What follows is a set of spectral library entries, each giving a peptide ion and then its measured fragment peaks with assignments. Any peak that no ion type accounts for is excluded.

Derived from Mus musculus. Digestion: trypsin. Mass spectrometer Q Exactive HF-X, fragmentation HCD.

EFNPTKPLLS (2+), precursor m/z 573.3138
<p m="84.081" h="20"/> [imm. K-NH3]
<p m="86.097" h="99"/> [imm. L/I]
<p m="87.056" h="23"/> [imm. N]
<p m="102.056" h="17"/> [a1]
<p m="106.050" h="29"/> [y1]
<p m="120.081" h="100"/> [imm. F]
<p m="183.149" h="15"/> [int. PL-CO]
<p m="199.107" h="12"/> [int. PT]
<p m="211.144" h="26"/> [int. PL]
<p m="212.103" h="12"/> [int. NP]
<p m="219.133" h="19"/> [y2]
<p m="249.123" h="100"/> [a2]
<p m="259.108" h="35"/> [b2-H2O]
<p m="262.119" h="14"/> [int. FN]
<p m="277.118" h="31"/> [b2]
<p m="324.228" h="19"/> [int. PLL]
<p m="327.202" h="40"/> [int. PTK]
<p m="373.151" h="34"/> [b3-H2O]
<p m="378.238" h="32"/> [y7²⁺]
<p m="429.271" h="46"/> [y4]
<p m="537.342" h="26"/> [int. PTKPL]
<p m="557.366" h="17"/> [y5]
<p m="650.425" h="29"/> [int. PTKPLL]
<p m="755.466" h="45"/> [y7]
Estimated confidence: very high, 99%